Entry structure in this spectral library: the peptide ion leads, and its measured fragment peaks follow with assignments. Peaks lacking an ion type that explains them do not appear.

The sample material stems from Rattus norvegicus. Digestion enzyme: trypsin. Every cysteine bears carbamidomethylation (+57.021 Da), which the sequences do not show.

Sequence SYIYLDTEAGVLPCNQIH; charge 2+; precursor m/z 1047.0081
110.072 ... 19 <imm. H>,
136.076 ... 55 <imm. Y>,
156.077 ... 45 <y1>,
223.108 ... 68 <a2>,
251.102 ... 100 <b2>,
269.161 ... 10 <y2>,
302.134 ... 8 <internal TEA>,
346.176 ... 18 <b3-18>,
364.187 ... 61 <b3>,
372.133 ... 30 <internal PCN>,
392.181 ... 13 <internal YLD>,
403.139 ... 10 <internal CNQ>,
494.235 ... 7 <y4-17>,
500.192 ... 71 <internal PCNQ>,
509.239 ... 8 <b4-18>,
511.262 ... 14 <y4>,
527.250 ... 12 <b4>,
613.276 ... 51 <internal PCNQI>,
751.320 ... 11 <y6-17>,
768.345 ... 87 <y6>,
881.432 ... 20 <y7>,
1037.522 ... 11 <y9>
Conf.: confident, 99%